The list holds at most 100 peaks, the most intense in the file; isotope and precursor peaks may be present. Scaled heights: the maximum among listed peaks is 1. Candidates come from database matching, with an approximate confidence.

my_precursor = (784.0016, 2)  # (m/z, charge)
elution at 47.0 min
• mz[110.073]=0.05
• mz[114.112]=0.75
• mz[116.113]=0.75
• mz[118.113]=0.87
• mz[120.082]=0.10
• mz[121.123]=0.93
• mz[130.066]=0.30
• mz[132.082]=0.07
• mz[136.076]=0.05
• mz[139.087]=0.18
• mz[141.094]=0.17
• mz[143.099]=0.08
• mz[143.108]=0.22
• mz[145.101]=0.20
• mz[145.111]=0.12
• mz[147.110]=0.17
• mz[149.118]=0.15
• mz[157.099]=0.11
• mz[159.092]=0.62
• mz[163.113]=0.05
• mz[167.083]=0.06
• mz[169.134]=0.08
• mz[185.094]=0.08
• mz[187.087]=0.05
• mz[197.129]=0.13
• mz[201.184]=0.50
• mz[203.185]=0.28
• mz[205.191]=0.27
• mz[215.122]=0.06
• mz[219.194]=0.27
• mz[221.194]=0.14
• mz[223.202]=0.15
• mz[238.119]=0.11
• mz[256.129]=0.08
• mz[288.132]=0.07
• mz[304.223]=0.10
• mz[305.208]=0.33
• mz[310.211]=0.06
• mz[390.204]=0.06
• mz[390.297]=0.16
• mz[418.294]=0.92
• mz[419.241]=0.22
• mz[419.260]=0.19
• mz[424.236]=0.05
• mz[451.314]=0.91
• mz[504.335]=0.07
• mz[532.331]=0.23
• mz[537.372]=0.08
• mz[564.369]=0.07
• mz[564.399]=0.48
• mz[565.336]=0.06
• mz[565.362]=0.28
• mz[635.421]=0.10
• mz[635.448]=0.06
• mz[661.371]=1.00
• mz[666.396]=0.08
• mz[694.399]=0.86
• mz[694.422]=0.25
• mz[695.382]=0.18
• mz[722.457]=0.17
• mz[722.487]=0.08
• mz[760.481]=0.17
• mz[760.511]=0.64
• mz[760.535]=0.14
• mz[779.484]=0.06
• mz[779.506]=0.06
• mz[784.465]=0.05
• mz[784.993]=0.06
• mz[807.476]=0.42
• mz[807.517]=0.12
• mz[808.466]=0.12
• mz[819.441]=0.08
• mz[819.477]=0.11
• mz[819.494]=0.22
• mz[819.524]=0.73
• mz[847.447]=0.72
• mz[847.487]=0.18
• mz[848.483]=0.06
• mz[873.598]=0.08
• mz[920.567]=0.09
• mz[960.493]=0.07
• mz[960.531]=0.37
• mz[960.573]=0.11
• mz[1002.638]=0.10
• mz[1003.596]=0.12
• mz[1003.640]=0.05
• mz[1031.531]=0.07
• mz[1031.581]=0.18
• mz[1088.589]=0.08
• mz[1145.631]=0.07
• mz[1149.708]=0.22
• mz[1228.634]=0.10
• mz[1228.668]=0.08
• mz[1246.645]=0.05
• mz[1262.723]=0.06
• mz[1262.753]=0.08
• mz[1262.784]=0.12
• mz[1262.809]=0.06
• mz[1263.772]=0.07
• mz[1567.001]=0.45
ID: [iTRAQ8plex]-IFEIPVIK[iTRAQ8plex]
Conf.: near certain, 99%
Modifications: an iTRAQ 8-plex tag on the N-terminus and an iTRAQ 8-plex tag on K8
Calculated mass: 1566.0006 Da
Matched intensity: 43%
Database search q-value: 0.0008
Protein: RNA helicase (DNAI3, A0ABI7X8E1)
Taxon: Felis catus
Peak labels:
114.112	reporter
116.113	reporter
118.113	reporter
121.123	reporter
305.208	whole tag
310.211	IPV internal
390.297	a1
418.294	b1
451.314	y1
537.372	a2
564.399	y2
565.362	b2
666.396	a3
694.399	b3
760.511	y4
807.476	b4
873.598	y5
1002.638	y6
1003.596	b6
1003.640	y6 M+1
1149.708	y7
1567.001	prec

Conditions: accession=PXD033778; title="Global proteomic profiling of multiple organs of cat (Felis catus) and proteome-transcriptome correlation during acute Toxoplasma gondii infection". Organism: Felis catus. Sample conditions: time: 7 days post-infection. The digest was prepared with trypsin. The mass spectrometer used for acquisition was TripleTOF 5600.